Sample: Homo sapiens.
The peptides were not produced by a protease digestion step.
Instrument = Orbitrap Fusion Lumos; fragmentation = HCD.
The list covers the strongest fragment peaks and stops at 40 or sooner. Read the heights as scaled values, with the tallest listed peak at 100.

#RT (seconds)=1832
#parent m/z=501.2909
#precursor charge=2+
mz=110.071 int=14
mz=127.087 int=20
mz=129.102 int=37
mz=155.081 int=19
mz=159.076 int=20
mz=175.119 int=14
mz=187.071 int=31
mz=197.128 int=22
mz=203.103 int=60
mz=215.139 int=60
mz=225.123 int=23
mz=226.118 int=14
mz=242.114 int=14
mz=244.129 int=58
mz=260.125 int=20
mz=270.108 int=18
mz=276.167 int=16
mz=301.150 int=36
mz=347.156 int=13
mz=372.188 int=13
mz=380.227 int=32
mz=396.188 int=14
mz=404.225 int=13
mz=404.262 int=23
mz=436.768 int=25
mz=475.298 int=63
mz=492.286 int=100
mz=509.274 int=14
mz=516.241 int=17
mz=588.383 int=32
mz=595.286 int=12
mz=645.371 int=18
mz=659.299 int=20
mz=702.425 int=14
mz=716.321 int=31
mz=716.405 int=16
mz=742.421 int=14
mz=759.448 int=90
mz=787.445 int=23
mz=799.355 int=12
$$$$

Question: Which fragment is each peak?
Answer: 175.119 -> y1 +R | 276.167 -> y2 +T | 404.262 -> y3 +K | 475.298 -> y4 +A | 588.383 -> y5 +I | 702.425 -> y6 +N | 759.448 -> y7 +G | 380.227 -> y7²⁺ | 436.768 -> y8²⁺ +L | 742.421 -> y7-NH3 | 225.123 -> b2-H2O | 396.188 -> b4-H2O | 509.274 -> b5-H2O | 215.139 -> a2 | 492.286 -> parent-H2O²⁺

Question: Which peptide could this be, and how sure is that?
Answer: ELGNIAKTR (confidence 99%)

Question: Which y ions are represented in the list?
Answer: y1, y2, y3, y4, y5, y6, y7 and y8.

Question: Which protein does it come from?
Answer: Guanine deaminase (GDA, Q9Y2T3), residues 225 to 233.

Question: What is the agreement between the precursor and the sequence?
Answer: The theoretical value, m/z 501.2905, yields a relative error of +0.7 ppm.

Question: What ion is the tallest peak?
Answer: Ion: parent-H2O²⁺. m/z: 492.286. Corresponds to the whole peptide after loss of water.